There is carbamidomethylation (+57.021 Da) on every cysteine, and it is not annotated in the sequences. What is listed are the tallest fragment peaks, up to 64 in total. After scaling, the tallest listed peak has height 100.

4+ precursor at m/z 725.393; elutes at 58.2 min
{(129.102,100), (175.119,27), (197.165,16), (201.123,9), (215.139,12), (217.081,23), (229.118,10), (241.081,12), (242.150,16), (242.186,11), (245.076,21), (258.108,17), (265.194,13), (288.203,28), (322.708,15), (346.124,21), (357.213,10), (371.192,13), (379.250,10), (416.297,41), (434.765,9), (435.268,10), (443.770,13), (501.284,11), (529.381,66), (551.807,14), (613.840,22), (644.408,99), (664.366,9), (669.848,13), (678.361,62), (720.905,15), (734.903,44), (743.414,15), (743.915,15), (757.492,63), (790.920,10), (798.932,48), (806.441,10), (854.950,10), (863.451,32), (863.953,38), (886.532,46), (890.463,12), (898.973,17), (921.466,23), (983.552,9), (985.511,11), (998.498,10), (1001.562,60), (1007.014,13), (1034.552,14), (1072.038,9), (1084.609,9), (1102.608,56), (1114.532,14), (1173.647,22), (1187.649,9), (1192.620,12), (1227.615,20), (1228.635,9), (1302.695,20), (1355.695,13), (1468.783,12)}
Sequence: KIDETLERLQELQEATDELDLKLR (prob. 0.99)
Mods: none | Formula: C124H212N34O45 | Order not shown by the fragments: K1-I2, E4-Q10
Annotation:
{(129.102,100) = unassigned, (175.119,27) = y1, (197.165,16) = unassigned, (201.123,9) = int(ID-CO), (215.139,12) = int(TL), (217.081,23) = int(TD), (229.118,10) = int(ID), (241.081,12) = unassigned, (242.150,16) = int(LQ), (242.186,11) = b2, (245.076,21) = int(DE), (258.108,17) = int(QE), (265.194,13) = y4²⁺, (288.203,28) = y2, (322.708,15) = y5²⁺, (346.124,21) = int(DET), (357.213,10) = b3, (371.192,13) = int(LQE), (379.250,10) = y6²⁺, (416.297,41) = y3, (434.765,9) = y7-H2O²⁺, (435.268,10) = y7-H2O²⁺+i, (443.770,13) = y7²⁺, (501.284,11) = y8²⁺, (529.381,66) = y4, (551.807,14) = y9²⁺, (613.840,22) = b10²⁺, (644.408,99) = y5, (664.366,9) = unassigned, (669.848,13) = b11-NH3²⁺, (678.361,62) = b11²⁺, (720.905,15) = unassigned, (734.903,44) = b12²⁺, (743.414,15) = unassigned, (743.915,15) = unassigned, (757.492,63) = y6, (790.920,10) = unassigned, (798.932,48) = b13²⁺, (806.441,10) = unassigned, (854.950,10) = unassigned, (863.451,32) = b14²⁺, (863.953,38) = b14²⁺+i, (886.532,46) = y7, (890.463,12) = b15-NH3²⁺, (898.973,17) = b15²⁺, (921.466,23) = unassigned, (983.552,9) = y8-H2O, (985.511,11) = unassigned, (998.498,10) = b17-NH3²⁺, (1001.562,60) = y8, (1007.014,13) = b17²⁺, (1034.552,14) = unassigned, (1072.038,9) = unassigned, (1084.609,9) = unassigned, (1102.608,56) = y9, (1114.532,14) = unassigned, (1173.647,22) = y10, (1187.649,9) = unassigned, (1192.620,12) = unassigned, (1227.615,20) = unassigned, (1228.635,9) = unassigned, (1302.695,20) = y11, (1355.695,13) = unassigned, (1468.783,12) = unassigned}

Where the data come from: The specimen is from Homo sapiens. Sample conditions: clinical group: histologically normal; time: fetal; material: heart; extract: basic reversed-phase peptide fractionation; method: basic reversed-phase fractionation, LTQ Orbitrap Elite; fraction: 06. Method used for fragmentation: HCD.